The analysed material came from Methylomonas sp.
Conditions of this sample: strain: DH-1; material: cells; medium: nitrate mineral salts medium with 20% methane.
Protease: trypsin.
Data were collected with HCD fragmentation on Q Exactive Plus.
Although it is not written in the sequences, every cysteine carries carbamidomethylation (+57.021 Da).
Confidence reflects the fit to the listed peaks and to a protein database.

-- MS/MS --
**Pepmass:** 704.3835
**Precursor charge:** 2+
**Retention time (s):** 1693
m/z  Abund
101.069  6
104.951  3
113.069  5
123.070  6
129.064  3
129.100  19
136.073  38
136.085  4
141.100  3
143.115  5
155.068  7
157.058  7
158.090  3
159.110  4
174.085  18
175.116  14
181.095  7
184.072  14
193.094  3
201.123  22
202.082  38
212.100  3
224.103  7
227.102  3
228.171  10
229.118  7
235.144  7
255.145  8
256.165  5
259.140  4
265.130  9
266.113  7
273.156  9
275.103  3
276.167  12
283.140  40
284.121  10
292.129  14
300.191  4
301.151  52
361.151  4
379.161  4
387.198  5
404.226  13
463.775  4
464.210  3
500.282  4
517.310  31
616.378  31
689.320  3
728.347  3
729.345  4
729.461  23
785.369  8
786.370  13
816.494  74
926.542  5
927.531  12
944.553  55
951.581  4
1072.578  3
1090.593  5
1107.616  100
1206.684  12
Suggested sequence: NSVYQSLVLQTR (very strong)
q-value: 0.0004
From protein: Haemolysin-type calcium binding-related domain-containing protein (A1356_01075, A0AA91I5A1)
Residues: 356-367
Residues whose order the peaks leave open: N1-S2
Annotation: immonium Q 101.069 | immonium Y 136.073 | y_1-NH3 158.090 | a_2 174.085 | y_1 175.116 | b_2-H2O 184.072 | internal SL 201.123 | b_2 202.082 | y_2-NH3 259.140 | a_3 273.156 | y_2 276.167 | b_3-H2O 283.140 | b_3-NH3 284.121 | internal YQ 292.129 | internal SLV 300.191 | b_3 301.151 | internal YQS-H2O 361.151 | internal YQS 379.161 | y_3-NH3 387.198 | y_3 404.226 | y_8-H2O²⁺ 463.775 | b_4 464.210 | y_4-NH3 500.282 | y_4 517.310 | y_5 616.378 | y_6 729.461 | y_7 816.494 | y_8-H2O 926.542 | y_8-NH3 927.531 | y_8 944.553 | y_9-NH3 1090.593 | y_9 1107.616 | y_10 1206.684